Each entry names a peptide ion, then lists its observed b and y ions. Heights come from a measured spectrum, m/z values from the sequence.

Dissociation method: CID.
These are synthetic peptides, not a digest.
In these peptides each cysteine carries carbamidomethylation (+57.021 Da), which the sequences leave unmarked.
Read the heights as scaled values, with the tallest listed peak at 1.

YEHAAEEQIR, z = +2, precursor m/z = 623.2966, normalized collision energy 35
x=175.119 y=0.01 [y1]
x=288.203 y=0.01 [y2]
x=293.113 y=0.01 [b2]
x=337.677 y=0.01 [y5++]
x=351.148 y=0.01 [b6++]
x=373.196 y=0.01 [y6++]
x=416.262 y=0.04 [y3]
x=430.172 y=0.13 [b3]
x=477.244 y=1.00 [y8++]
x=479.699 y=0.01 [b8++]
x=501.209 y=0.10 [b4]
x=536.241 y=0.01 [b9++]
x=541.765 y=0.03 [y9++]
x=545.304 y=0.09 [y4]
x=572.246 y=0.06 [b5]
x=674.347 y=0.12 [y5]
x=701.289 y=0.04 [b6]
x=745.384 y=0.33 [y6]
x=816.421 y=0.30 [y7]
x=830.332 y=0.02 [b7]
x=953.480 y=0.07 [y8]
x=958.390 y=0.01 [b8]
x=1071.474 y=0.03 [b9]
x=1082.522 y=0.01 [y9]

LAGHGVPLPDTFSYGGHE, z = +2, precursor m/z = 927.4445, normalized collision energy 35
x=285.119 y=0.01 [y2]
x=342.141 y=0.01 [y3]
x=379.209 y=0.02 [b4]
x=399.162 y=0.02 [y4]
x=436.230 y=0.04 [b5]
x=479.261 y=0.01 [b10++]
x=535.299 y=0.37 [b6]
x=555.230 y=0.01 [y10++]
x=562.226 y=0.02 [y5]
x=603.319 y=0.01 [b12++]
x=632.352 y=0.01 [b7]
x=649.258 y=0.04 [y6]
x=660.299 y=0.01 [y12++]
x=728.367 y=0.01 [b14++]
x=738.344 y=0.01 [y14++]
x=745.436 y=0.14 [b8]
x=785.388 y=0.01 [b16++]
x=796.326 y=0.03 [y7]
x=806.873 y=0.05 [y15++]
x=835.384 y=0.05 [y16++]
x=842.488 y=0.01 [b9]
x=853.918 y=0.10 [b17++]
x=870.902 y=0.02 [y17++]
x=897.374 y=0.09 [y8]
x=957.515 y=0.05 [b10]
x=1012.401 y=0.01 [y9]
x=1058.563 y=0.01 [b11]
x=1109.453 y=0.26 [y10]
x=1205.631 y=0.03 [b12]
x=1222.537 y=0.02 [y11]
x=1292.663 y=0.02 [b13]
x=1319.590 y=1.00 [y12]
x=1418.659 y=0.04 [y13]
x=1455.727 y=0.03 [b14]
x=1475.680 y=0.09 [y14]
x=1512.748 y=0.01 [b15]
x=1569.770 y=0.02 [b16]
x=1612.739 y=0.01 [y15]
x=1669.760 y=0.01 [y16]

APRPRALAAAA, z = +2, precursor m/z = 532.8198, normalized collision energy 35
x=161.092 y=0.03 [y2]
x=169.097 y=0.01 [b2]
x=232.129 y=0.01 [y3]
x=289.680 y=0.09 [b5++]
x=303.166 y=0.01 [y4]
x=322.198 y=0.01 [y7++]
x=325.198 y=0.11 [b3]
x=381.740 y=0.06 [b7++]
x=416.250 y=0.01 [y5]
x=417.259 y=0.07 [b8++]
x=422.251 y=0.03 [b4]
x=448.775 y=0.13 [y9++]
x=452.777 y=0.17 [b9++]
x=487.287 y=0.04 [y6]
x=488.296 y=0.30 [b10++]
x=497.301 y=1.00 [y10++]
x=578.352 y=0.04 [b5]
x=643.389 y=0.01 [y7]
x=649.389 y=0.01 [b6]
x=740.441 y=0.31 [y8]
x=762.473 y=0.01 [b7]
x=833.510 y=0.01 [b8]
x=896.542 y=0.01 [y9]
x=904.548 y=0.01 [b9]
x=975.585 y=0.01 [b10]
x=993.595 y=0.01 [y10]

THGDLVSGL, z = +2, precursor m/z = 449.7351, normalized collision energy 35
x=132.102 y=0.07 [y1]
x=189.123 y=0.22 [y2]
x=239.114 y=0.01 [b2]
x=276.155 y=0.68 [y3]
x=296.135 y=0.01 [b3]
x=312.161 y=0.01 [b6++]
x=375.224 y=0.15 [y4]
x=384.188 y=0.12 [b8++]
x=399.211 y=0.01 [y8++]
x=411.162 y=0.01 [b4]
x=488.308 y=0.01 [y5]
x=524.246 y=0.07 [b5]
x=603.335 y=0.01 [y6]
x=623.315 y=1.00 [b6]
x=660.356 y=0.01 [y7]
x=710.347 y=0.41 [b7]
x=767.368 y=0.32 [b8]

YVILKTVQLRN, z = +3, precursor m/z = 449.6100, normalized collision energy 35
x=133.061 y=0.01 [y1]
x=201.627 y=0.01 [y3++]
x=263.139 y=0.09 [b2]
x=265.656 y=0.01 [y4++]
x=289.162 y=0.01 [y2]
x=309.205 y=0.01 [b5++]
x=315.190 y=0.01 [y5++]
x=359.729 y=0.01 [b6++]
x=365.714 y=0.01 [y6++]
x=376.223 y=0.01 [b3]
x=402.246 y=0.01 [y3]
x=409.263 y=0.01 [b7++]
x=429.761 y=0.02 [y7++]
x=473.292 y=0.01 [b8++]
x=486.303 y=0.06 [y8++]
x=489.307 y=0.01 [b4]
x=529.834 y=0.01 [b9++]
x=530.305 y=0.01 [y4]
x=542.846 y=1.00 [y9++]
x=592.380 y=0.03 [y10++]
x=607.885 y=0.01 [b10++]
x=617.402 y=0.01 [b5]
x=629.373 y=0.01 [y5]
x=718.450 y=0.01 [b6]
x=730.421 y=0.01 [y6]
x=817.518 y=0.01 [b7]
x=858.516 y=0.01 [y7]
x=945.577 y=0.01 [b8]

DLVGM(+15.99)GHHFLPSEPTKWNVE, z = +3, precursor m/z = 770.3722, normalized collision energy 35
x=229.118 y=0.03 [b2]
x=247.129 y=0.03 [y2]
x=328.187 y=0.05 [b3]
x=338.177 y=0.01 [y5++]
x=361.172 y=0.01 [y3]
x=363.666 y=0.01 [b7++]
x=385.208 y=0.01 [b4]
x=432.195 y=0.03 [b8++]
x=437.227 y=0.10 [y7++]
x=505.729 y=0.33 [b9++]
x=532.244 y=0.01 [b5]
x=545.264 y=0.01 [y9++]
x=547.251 y=0.04 [y4]
x=562.271 y=0.84 [b10++]
x=589.265 y=0.01 [b6]
x=593.791 y=1.00 [y10++]
x=610.798 y=0.11 [b11++]
x=650.333 y=0.12 [y11++]
x=654.314 y=0.12 [b12++]
x=675.346 y=0.05 [y5]
x=718.835 y=1.00 [b13++]
x=726.324 y=0.27 [b7]
x=776.394 y=0.02 [y6]
x=792.396 y=0.03 [y13++]
x=817.885 y=0.06 [b15++]
x=860.926 y=0.05 [y14++]
x=863.383 y=0.08 [b8]
x=873.446 y=0.74 [y7]
x=881.933 y=0.09 [b16++]
x=889.436 y=0.08 [y15++]
x=962.954 y=0.06 [y16++]
x=974.972 y=0.06 [b17++]
x=991.465 y=0.57 [y17++]
x=1002.489 y=0.07 [y8]
x=1010.451 y=0.11 [b9]
x=1031.994 y=0.39 [b18++]
x=1040.999 y=0.32 [y18++]
x=1081.528 y=0.62 [b19++]
x=1089.521 y=0.09 [y9]
x=1097.541 y=0.01 [y19++]
x=1123.535 y=0.79 [b10]
x=1186.574 y=0.53 [y10]
x=1299.658 y=0.02 [y11]
x=1307.620 y=0.01 [b12]
x=1436.663 y=0.05 [b13]
x=1446.726 y=0.01 [y12]
x=1583.785 y=0.01 [y13]

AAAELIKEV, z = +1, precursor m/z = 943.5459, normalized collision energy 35
x=343.161 y=0.02 [b4]
x=375.224 y=0.12 [y3]
x=456.245 y=0.29 [b5]
x=488.308 y=0.07 [y4]
x=569.329 y=0.46 [b6]
x=601.392 y=0.05 [y5]
x=697.424 y=0.08 [b7]
x=730.435 y=0.03 [y6]
x=801.472 y=0.04 [y7]
x=826.467 y=1.00 [b8]
x=872.509 y=0.04 [y8]

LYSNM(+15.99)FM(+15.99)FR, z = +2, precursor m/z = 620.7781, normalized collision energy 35
x=175.119 y=0.01 [y1]
x=277.155 y=0.19 [b2]
x=308.649 y=0.01 [y4++]
x=322.187 y=0.13 [y2]
x=364.187 y=0.06 [b3]
x=382.167 y=0.02 [y5++]
x=439.188 y=0.02 [y6++]
x=469.223 y=0.09 [y3]
x=478.230 y=0.01 [b4]
x=482.704 y=0.41 [y7++]
x=564.236 y=0.23 [y8++]
x=616.291 y=0.03 [y4]
x=625.265 y=0.01 [b5]
x=763.327 y=0.08 [y5]
x=772.333 y=0.02 [b6]
x=877.370 y=0.19 [y6]
x=919.369 y=0.04 [b7]
x=964.402 y=1.00 [y7]
x=1066.437 y=0.04 [b8]
x=1127.465 y=0.02 [y8]

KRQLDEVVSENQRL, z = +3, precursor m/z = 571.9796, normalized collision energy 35
x=207.135 y=0.01 [b3++]
x=263.677 y=0.01 [b4++]
x=265.656 y=0.01 [y4++]
x=285.203 y=0.02 [b2]
x=288.203 y=0.03 [y2]
x=321.190 y=0.14 [b5++]
x=330.177 y=0.01 [y5++]
x=373.693 y=0.07 [y6++]
x=385.711 y=0.05 [b6++]
x=413.262 y=0.02 [b3]
x=416.262 y=0.06 [y3]
x=423.227 y=0.11 [y7++]
x=435.246 y=0.45 [b7++]
x=472.762 y=0.02 [y8++]
x=484.780 y=0.54 [b8++]
x=526.346 y=0.04 [b4]
x=528.296 y=0.57 [b9++]
x=530.305 y=0.29 [y4]
x=537.283 y=0.02 [y9++]
x=592.817 y=0.10 [b10++]
x=594.796 y=0.01 [y10++]
x=641.373 y=0.14 [b5]
x=649.839 y=0.06 [b11++]
x=659.347 y=0.25 [y5]
x=713.868 y=0.06 [b12++]
x=715.368 y=0.01 [y12++]
x=746.379 y=1.00 [y6]
x=770.416 y=0.07 [b6]
x=793.418 y=0.10 [y13++]
x=845.448 y=0.34 [y7]
x=869.484 y=0.22 [b7]
x=944.516 y=0.03 [y8]
x=968.552 y=0.08 [b8]
x=1055.584 y=0.01 [b9]
x=1073.559 y=0.03 [y9]
x=1184.627 y=0.01 [b10]
x=1188.585 y=0.01 [y10]